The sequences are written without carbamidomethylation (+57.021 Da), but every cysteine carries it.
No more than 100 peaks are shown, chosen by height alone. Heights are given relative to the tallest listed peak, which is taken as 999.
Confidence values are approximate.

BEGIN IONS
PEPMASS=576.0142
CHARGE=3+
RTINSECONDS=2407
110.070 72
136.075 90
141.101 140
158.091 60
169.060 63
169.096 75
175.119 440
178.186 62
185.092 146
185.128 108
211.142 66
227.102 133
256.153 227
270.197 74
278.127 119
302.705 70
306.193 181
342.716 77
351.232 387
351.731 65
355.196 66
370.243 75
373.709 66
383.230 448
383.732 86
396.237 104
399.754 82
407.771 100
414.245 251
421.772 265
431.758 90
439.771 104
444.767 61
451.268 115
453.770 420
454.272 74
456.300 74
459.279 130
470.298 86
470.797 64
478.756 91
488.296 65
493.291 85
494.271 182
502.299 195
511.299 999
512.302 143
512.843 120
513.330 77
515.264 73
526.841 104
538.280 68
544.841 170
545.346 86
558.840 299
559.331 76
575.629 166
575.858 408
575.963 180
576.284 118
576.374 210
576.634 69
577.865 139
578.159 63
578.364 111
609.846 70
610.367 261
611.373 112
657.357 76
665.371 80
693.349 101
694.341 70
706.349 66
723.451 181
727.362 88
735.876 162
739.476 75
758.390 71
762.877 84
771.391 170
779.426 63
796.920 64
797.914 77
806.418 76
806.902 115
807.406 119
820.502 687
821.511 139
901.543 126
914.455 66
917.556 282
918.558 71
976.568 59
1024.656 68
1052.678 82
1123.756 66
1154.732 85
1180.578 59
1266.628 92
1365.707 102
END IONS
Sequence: (me2+4)-M(ox)RK(me2+4)DTPPPLVPPAAR 90%
Matched intensity: 42%; Protein: Methylosome protein WDR77 (Wdr77, Q99J09); Protein positions: 1-15; Taxon: Mus musculus; Neutral mass: 1725.021 Da; Order not shown by the fragments: M1-D4, T5-P6, P12-A14
Assignments:
511.299 → y5
820.502 → y8
175.119 → y1
453.770 → b7(2+)
558.840 → b9(2+)
917.556 → y9
610.367 → y6
414.245 → y4
256.153 → y5(2+)
502.299 → b8(2+)
494.271 → y5-17
723.451 → y7
306.193 → b4(2+)
512.302 → y5+i
141.101 → PA-28 internal
821.511 → y8+i
459.279 → y9(2+)
611.373 → y6+i
396.237 → b6-18(2+)
493.291 → b8-18(2+)
169.096 → PA internal
454.272 → b7(2+)+i
918.558 → y9+i
211.142 → PL internal
444.767 → b7-18(2+)
158.091 → y1-17

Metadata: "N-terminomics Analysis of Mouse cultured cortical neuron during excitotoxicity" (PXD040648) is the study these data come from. Organism of origin: Mus musculus. The sample: strain: C57BL/6; material: primary cortical neurons (embryonic, 7 days in vitro); medium: neurobasal medium with B27; extract: N-terminal peptide enrichment (TAILS); fraction: fraction 2. The digestion used trypsin. These are HCD spectra acquired on LTQ Orbitrap.